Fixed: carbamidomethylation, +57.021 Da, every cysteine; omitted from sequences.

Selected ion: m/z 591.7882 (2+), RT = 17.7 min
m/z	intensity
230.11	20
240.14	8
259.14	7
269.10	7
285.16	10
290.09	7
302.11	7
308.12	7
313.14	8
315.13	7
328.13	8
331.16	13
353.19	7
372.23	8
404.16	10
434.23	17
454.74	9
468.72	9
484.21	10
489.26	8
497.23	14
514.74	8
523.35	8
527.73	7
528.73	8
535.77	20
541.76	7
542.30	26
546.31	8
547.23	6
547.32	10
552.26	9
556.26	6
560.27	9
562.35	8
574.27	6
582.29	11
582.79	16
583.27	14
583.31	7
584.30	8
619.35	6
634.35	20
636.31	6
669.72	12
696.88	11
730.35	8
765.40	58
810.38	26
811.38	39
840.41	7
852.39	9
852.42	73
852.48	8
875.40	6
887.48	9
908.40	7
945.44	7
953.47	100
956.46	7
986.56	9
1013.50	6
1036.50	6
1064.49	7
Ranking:
* TQTSMSLGTTR | 99%
Formula: C46H83N15O19S; Theoretical neutral mass: 1181.5710 Da; Precursor error: -7.8 ppm; Matched intensity: 41%; Bond coverage: 5 of 10; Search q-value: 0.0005; Order not shown by the fragments: T1-Q2, L7-R11
Fragment assignments:
230.11	20	b2
240.14	8	unknown
259.14	7	y2-NH3
269.10	7	unknown
285.16	10	unknown
290.09	7	unknown
302.11	7	unknown
308.12	7	unknown
313.14	8	unknown
315.13	7	unknown
328.13	8	unknown
331.16	13	b3
353.19	7	unknown
372.23	8	unknown
404.16	10	unknown
434.23	17	unknown
454.74	9	unknown
468.72	9	y9-NH3++
484.21	10	unknown
489.26	8	unknown
497.23	14	unknown
514.74	8	unknown
523.35	8	unknown
527.73	7	unknown
528.73	8	unknown
535.77	20	unknown
541.76	7	unknown
542.30	26	unknown
546.31	8	unknown
547.23	6	unknown
547.32	10	y5
552.26	9	unknown
556.26	6	unknown
560.27	9	unknown
562.35	8	unknown
574.27	6	unknown
582.29	11	unknown
582.79	16	precursor-H2O++
583.27	14	precursor-NH3++
583.31	7	unknown
584.30	8	unknown
619.35	6	unknown
634.35	20	y6
636.31	6	unknown
669.72	12	unknown
696.88	11	unknown
730.35	8	unknown
765.40	58	y7
810.38	26	unknown
811.38	39	unknown
840.41	7	unknown
852.39	9	unknown
852.42	73	y8
852.48	8	unknown
875.40	6	unknown
887.48	9	unknown
908.40	7	unknown
945.44	7	unknown
953.47	100	y9
956.46	7	unknown
986.56	9	unknown
1013.50	6	unknown
1036.50	6	unknown
1064.49	7	y10-NH3

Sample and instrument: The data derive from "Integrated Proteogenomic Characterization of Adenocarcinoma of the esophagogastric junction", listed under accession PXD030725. The sample was prepared from Homo sapiens. The sample: material: esophagogastric junction tissue. Protease: trypsin. Data acquired on autoflex.